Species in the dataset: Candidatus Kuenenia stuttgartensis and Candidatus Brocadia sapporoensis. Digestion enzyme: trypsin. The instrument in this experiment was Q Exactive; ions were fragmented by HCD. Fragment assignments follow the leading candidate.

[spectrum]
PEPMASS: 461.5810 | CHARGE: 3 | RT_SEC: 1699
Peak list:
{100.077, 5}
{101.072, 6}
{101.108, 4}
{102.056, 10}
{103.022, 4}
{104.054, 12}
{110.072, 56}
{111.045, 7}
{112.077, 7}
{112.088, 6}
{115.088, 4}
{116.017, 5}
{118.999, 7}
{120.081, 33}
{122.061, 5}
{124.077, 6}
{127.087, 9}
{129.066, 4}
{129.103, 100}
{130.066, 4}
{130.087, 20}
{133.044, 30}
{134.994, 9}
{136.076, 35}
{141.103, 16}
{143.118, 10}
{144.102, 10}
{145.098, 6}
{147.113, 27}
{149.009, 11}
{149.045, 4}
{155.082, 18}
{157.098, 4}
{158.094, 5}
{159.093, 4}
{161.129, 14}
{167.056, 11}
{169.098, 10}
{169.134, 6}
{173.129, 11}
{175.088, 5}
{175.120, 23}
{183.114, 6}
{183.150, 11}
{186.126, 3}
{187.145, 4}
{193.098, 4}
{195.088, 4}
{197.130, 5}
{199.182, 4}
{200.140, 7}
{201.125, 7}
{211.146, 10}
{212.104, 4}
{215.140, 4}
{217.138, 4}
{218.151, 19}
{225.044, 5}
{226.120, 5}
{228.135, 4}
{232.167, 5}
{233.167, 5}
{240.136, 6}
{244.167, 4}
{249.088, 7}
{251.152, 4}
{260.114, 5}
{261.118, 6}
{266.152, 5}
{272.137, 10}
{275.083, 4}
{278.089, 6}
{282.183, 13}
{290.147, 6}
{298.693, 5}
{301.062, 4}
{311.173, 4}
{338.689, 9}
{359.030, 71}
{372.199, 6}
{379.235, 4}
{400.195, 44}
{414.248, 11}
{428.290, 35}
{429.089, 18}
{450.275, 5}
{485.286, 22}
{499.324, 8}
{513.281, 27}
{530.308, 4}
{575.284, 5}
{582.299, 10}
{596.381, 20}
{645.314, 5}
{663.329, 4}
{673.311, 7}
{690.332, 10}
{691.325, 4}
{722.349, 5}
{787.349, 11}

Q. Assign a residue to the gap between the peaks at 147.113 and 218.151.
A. Peak-to-peak difference 71.038; matches alanine (A), residue mass 71.037.

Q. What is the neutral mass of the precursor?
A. That works out to 1381.721 Da: (m/z − 1.00728) × 3.

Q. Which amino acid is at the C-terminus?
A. It is lysine (K).

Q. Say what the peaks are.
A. 147.113: y1, 218.151: y2, 428.290: y4, 499.324: y5, 596.381: y6, 298.693: y6++, 272.137: b2, 400.195: b3, 513.281: b4, 673.311: b5, 787.349: b6, 129.103: y1-H2O, 130.087: y1-NH3, 200.140: y2-H2O, 201.125: y2-NH3, 372.199: a3, 485.286: a4, 645.314: a5, 266.152: internal PAP, 282.183: internal APL, 379.235: internal PAPL, 450.275: internal PAPLA, 101.072: immonium Q, 101.108: immonium K, 112.088: immonium R-NH3, 133.044: immonium C(cam)

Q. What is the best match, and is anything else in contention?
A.
* RDQLC(cam)NPAPLAK, 0.99

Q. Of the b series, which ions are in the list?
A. b2, b3, b4, b5 and b6.

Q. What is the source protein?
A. Uncharacterized protein (KsCSTR_32730, Q1Q4L1, Kuenenia stuttgartiensis), residues 66 to 77.